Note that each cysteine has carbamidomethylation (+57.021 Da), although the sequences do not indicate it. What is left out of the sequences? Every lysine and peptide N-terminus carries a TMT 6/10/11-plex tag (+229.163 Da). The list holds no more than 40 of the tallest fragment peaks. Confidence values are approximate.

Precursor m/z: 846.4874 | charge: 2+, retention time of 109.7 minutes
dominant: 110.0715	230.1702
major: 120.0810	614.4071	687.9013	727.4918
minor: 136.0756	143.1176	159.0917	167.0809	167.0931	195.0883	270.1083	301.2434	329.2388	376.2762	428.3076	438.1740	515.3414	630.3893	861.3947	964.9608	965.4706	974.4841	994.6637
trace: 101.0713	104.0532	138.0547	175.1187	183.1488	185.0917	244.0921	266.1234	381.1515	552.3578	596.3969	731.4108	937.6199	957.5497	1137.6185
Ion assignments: b1+ +V (329.2388), b2+ +V (428.3076), b3+ +S (515.3414), b4+ +V (614.4071), b5+ +L (727.4918), b7+ +PI (937.6199), b10++ +GHQ (630.3893), b11++ +D (687.9013), b4-H2O+ (596.3969), a1+ (301.2434), int GH-CO (167.0931), int GH (195.0883), int QD (244.0921), int HQ (266.1234), int HQD (381.1515), int GHQD (438.1740), Q immonium (101.0713), H immonium (110.0715), W immonium (159.0917), cleaved tag (230.1702)
Likeliest peptide: VVSVLPIGHQDWL
P(correct): 99%
Chemical formula: C77[13C]4H127N18[15N]O20
Calculated mass: 1690.9609 Da
Cleavages seen: 8 of 12
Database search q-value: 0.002
Observed mass: 1690.960 Da

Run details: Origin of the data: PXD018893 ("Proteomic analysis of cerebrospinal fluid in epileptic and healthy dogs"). Sample source (organism): Canis lupus familiaris. Cerebrospinal fluid proteomes of healthy dogs, dogs with idiopathic epilepsy with or without antiepileptic medication, and dogs with seizures due to structural brain abnormalities were compared. Individual samples were TMT-labelled and multiplexed with a pooled internal standard. Conditions of this sample: material: cerebrospinal fluid. The proteins underwent trypsin digestion. These spectra were measured on Q Exactive Plus.